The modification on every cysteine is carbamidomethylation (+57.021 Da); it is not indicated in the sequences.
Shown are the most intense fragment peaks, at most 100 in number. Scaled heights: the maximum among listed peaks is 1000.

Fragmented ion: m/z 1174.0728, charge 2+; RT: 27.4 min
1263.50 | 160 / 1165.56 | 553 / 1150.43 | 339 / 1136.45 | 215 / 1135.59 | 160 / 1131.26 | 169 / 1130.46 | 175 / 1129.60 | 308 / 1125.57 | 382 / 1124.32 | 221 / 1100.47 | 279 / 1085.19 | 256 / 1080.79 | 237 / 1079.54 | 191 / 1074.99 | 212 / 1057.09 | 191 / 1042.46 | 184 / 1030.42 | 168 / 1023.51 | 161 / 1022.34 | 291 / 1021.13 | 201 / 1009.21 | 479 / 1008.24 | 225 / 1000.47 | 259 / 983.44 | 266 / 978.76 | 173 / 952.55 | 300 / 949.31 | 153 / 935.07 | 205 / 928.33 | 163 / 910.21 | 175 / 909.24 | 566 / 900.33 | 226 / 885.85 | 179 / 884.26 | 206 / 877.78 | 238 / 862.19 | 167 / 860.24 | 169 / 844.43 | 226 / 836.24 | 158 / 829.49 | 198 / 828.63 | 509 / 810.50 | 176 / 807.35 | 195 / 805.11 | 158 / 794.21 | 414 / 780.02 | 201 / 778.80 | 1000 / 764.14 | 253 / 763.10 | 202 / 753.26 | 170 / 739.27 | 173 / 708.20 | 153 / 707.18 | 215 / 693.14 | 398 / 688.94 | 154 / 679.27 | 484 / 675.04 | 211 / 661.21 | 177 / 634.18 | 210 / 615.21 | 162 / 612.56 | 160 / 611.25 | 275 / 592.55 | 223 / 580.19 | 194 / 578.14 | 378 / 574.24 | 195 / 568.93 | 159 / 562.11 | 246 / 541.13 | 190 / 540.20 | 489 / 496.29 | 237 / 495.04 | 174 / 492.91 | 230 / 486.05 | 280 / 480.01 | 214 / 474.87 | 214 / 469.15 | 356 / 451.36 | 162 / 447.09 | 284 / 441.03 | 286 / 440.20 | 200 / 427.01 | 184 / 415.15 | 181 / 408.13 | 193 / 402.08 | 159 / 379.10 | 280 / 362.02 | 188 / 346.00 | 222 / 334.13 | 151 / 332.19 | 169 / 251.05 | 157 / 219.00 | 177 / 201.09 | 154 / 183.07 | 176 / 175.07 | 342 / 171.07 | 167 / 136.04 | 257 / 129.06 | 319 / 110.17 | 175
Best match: AFLHAAQCWQLLNTDQFQR
Posterior probability: 99%
Mods: only the fixed ones; Calculated monoisotopic mass: 2346.1328 Da; Precursor mass error: -0.7 ppm; Share of listed intensity explained: 15%; Cleavages seen: 10 of 18; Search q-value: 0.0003; Protein match: Integrator complex subunit 10 (IntS10, Q9VZM7); Position in protein: 335-353; Protein's organism: Drosophila melanogaster; Precursor neutral mass: 2346.131 Da
Peak identities: 175.07 y1; 201.09 b2-H2O; 219.00 b2; 332.19 b3; 469.15 b4; 540.20 b5; 541.13 b5 isotope; 578.14 y4; 611.25 b6; 693.14 y5; 739.27 b7; 794.21 y6

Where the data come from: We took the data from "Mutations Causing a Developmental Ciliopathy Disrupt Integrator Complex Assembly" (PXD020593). The study's record names Drosophila melanogaster and Homo sapiens. Sample details: strain: S2. The proteins were cleaved with trypsin. Measurements were performed with Orbitrap Fusion as the instrument. Fragment tolerance: 0.5 m/z.